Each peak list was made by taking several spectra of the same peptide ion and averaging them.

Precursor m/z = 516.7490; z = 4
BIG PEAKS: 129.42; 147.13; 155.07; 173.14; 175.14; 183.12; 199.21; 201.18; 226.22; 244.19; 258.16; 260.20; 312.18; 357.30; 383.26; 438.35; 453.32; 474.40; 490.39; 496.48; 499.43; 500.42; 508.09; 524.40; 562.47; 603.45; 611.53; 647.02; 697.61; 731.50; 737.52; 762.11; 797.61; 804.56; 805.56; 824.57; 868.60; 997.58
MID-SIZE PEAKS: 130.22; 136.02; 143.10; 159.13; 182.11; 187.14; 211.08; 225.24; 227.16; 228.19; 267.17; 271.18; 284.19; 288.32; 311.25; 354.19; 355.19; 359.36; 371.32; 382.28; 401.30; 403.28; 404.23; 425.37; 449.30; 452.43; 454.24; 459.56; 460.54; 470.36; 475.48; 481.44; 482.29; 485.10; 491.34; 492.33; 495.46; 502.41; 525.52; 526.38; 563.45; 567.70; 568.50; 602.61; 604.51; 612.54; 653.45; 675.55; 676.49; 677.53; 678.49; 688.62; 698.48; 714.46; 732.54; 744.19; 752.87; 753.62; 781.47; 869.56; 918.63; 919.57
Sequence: QAEAAAETASHEHQLSVER - very high
Modifications: none | Calculated monoisotopic mass: 2062.9668 Da | Matched intensity: 28% | Order not fixed by the main ion series: Q1-A5, S10-H11, H13-Q14, V17-E18
Ions assigned:
mz,ion
175.14,y1
403.28,y3
490.39,y4
603.45,y5
868.60,y7
997.58,y8
499.43,y8^2
611.53,y10^2
647.02,y11^2
697.61,y12^2
762.11,y13^2
797.61,y14^2
311.25,b3-H2O
382.28,b4-H2O
453.32,b5-H2O
731.50,y6 or b14^2
454.24,b5-H2O iso1
491.34,y4 iso1
604.51,y5 iso1
869.56,y7 iso1

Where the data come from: The sample comes from Zea mays. The experiment used HCD for fragmentation. Fragments were measured at unit resolution, so match them within 0.5 m/z.